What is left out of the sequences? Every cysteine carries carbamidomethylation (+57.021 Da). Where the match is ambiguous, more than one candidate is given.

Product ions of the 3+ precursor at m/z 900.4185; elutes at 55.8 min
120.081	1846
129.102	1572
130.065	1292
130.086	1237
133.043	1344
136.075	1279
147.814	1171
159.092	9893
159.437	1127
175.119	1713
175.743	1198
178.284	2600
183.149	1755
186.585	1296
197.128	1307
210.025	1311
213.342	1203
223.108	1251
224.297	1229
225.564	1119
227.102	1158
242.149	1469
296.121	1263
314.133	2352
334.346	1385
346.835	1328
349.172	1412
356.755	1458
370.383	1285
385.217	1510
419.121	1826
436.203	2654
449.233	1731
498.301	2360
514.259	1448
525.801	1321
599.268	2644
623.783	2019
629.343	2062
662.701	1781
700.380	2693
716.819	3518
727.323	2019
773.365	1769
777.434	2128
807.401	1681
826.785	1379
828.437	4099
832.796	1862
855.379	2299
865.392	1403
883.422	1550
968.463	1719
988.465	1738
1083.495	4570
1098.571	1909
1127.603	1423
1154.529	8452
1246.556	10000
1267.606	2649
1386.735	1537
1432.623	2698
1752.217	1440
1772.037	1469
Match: RVEIMAQCEEWIADIQQYSSDK (0.99)
Modified residues: only the fixed ones
Calculated monoisotopic mass: 2698.2367 Da
Precursor error: -1.1 ppm
Intensity explained: 61%
Bonds covered: 16 of 21
From protein: Dual E2 ubiquitin-conjugating enzyme/E3 ubiquitin-protein ligase BIRC6 (BIRC6, Q9NR09)
Residues: 4763-4784
Species: Homo sapiens
Observed mass: 2698.234 Da
Matched peaks:
120.081	1846 b2-NH3++
129.102	1572 y1-H2O
130.065	1292 ?
130.086	1237 y1-NH3
133.043	1344 imm. C(cam)
136.075	1279 imm. Y
147.814	1171 ?
159.092	9893 imm. W
159.437	1127 ?
175.119	1713 ?
175.743	1198 ?
178.284	2600 ?
183.149	1755 ?
186.585	1296 ?
197.128	1307 ?
210.025	1311 ?
213.342	1203 ?
223.108	1251 ?
224.297	1229 ?
225.564	1119 ?
227.102	1158 ?
242.149	1469 IQ internal
296.121	1263 ?
314.133	2352 ?
334.346	1385 ?
346.835	1328 ?
349.172	1412 y3
356.755	1458 ?
370.383	1285 ?
385.217	1510 b3
419.121	1826 CEE internal
436.203	2654 y4
449.233	1731 ?
498.301	2360 b4
514.259	1448 ?
525.801	1321 ?
599.268	2644 y5
623.783	2019 b10++
629.343	2062 b5
662.701	1781 ?
700.380	2693 b6
716.819	3518 b11++
727.323	2019 y6
773.365	1769 b12++
777.434	2128 ?
807.401	1681 ?
826.785	1379 ?
828.437	4099 b7
832.796	1862 ?
855.379	2299 y7
865.392	1403 ?
883.422	1550 ?
968.463	1719 y8
988.465	1738 b8
1083.495	4570 y9
1098.571	1909 ?
1127.603	1423 ?
1154.529	8452 y10
1246.556	10000 b10
1267.606	2649 y11
1386.735	1537 ?
1432.623	2698 b11
1752.217	1440 ?
1772.037	1469 ?

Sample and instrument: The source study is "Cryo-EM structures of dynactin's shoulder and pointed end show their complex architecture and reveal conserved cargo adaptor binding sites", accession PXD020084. Sample organism: Homo sapiens. The sample: run type: fraction series; material: purified dynactin complex from brain; treatment: BS3 crosslinking; dose: 1.5 mM BS3; time: 2 hours crosslinking at 4 °C; extract: peptide size exclusion crosslink enrichment; fraction: SEC fraction 10. Protein digestion was performed with trypsin. Instrument for these spectra: Orbitrap Fusion Lumos.